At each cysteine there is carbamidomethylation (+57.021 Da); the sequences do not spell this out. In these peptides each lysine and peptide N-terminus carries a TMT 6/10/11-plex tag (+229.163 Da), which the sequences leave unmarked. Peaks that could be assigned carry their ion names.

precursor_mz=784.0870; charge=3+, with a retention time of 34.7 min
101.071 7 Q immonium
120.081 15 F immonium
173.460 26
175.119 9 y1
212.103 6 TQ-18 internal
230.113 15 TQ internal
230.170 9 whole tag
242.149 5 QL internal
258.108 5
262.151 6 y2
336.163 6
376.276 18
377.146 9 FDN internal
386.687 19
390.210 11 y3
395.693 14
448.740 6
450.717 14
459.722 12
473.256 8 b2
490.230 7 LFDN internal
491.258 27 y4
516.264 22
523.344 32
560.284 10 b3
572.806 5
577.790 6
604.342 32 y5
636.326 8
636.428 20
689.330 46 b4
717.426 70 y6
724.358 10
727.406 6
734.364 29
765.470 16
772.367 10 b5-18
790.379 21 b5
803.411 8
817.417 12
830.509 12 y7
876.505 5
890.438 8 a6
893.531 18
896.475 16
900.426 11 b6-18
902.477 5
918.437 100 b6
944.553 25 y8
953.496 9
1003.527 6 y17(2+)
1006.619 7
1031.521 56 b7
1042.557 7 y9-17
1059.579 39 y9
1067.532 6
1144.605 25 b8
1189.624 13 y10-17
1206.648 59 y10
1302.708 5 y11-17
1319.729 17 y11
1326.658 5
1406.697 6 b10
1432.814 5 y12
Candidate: DQSETQLLFDNILLTQSR
Confidence: 0.99
Mods: only the fixed ones
Molecular formula: C99[13C]4H169N26[15N]O35
Calculated mass: 2349.2379 Da
Precursor mass error: +0.5 ppm
Source protein: Dynein axonemal heavy chain 7 (DNAH7, Q8WXX0)
Position in protein: 3719-3736
Species: Homo sapiens
Precursor neutral mass: 2349.239 Da
Looks chimeric with: M(ox)SSTFIGNSTAIQELFK (3+), giving y1 376.28, y2 523.34, y3 636.43, y4 765.47, y5 893.53, y6 1006.62

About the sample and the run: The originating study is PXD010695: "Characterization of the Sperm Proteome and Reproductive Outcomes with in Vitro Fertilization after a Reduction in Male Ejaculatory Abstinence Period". The sample originates from Homo sapiens. Sample conditions: material: sperm from semen; clinical group: normal. Peptides were produced with trypsin as the protease. Fragmentation was carried out by HCD, with Orbitrap Fusion as the instrument.